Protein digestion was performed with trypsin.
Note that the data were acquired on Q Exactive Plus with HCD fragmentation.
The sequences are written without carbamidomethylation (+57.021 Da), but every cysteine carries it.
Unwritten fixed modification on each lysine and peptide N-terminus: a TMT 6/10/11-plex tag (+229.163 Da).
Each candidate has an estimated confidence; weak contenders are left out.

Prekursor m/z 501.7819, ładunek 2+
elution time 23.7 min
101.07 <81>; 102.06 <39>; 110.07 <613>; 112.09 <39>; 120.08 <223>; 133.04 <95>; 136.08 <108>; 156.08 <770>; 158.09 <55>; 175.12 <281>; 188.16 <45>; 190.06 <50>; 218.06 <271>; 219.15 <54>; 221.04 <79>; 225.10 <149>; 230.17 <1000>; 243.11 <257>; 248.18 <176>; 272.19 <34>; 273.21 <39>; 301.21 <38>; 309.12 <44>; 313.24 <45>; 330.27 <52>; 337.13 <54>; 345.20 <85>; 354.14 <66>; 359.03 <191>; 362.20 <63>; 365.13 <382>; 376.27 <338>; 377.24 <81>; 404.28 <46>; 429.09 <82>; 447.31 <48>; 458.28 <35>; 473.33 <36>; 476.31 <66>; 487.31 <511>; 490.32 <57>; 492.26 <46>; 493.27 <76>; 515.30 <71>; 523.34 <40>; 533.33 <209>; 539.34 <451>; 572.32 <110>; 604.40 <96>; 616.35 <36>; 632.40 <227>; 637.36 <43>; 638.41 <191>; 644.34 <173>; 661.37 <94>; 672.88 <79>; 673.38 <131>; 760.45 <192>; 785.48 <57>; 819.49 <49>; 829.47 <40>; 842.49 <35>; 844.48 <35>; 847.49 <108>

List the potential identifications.
FVGVQSH (99%)

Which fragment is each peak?
| m/z | ion |
|---|---|
| 230.17 | tag ion |
| 156.08 | y1 |
| 110.07 | imm H |
| 243.11 | y2 |
| 632.40 | b4 |
| 120.08 | imm F |
| 533.33 | b3 |
| 760.45 | b5 |
| 225.10 | y2-H2O |
| 847.49 | b6 |
| 604.40 | a4 |
| 377.24 | b1 |
| 101.07 | imm Q |
| 493.27 | p-NH3^2 |
| 476.31 | b2 |
| 354.14 | y3-NH3 |
| 819.49 | a6 |
| 829.47 | b6-H2O |

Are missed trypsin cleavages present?
None.

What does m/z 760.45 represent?
The peak at m/z 760.45 comes from b5, that is, the first 5 residues (FVGVQ), charge 1+.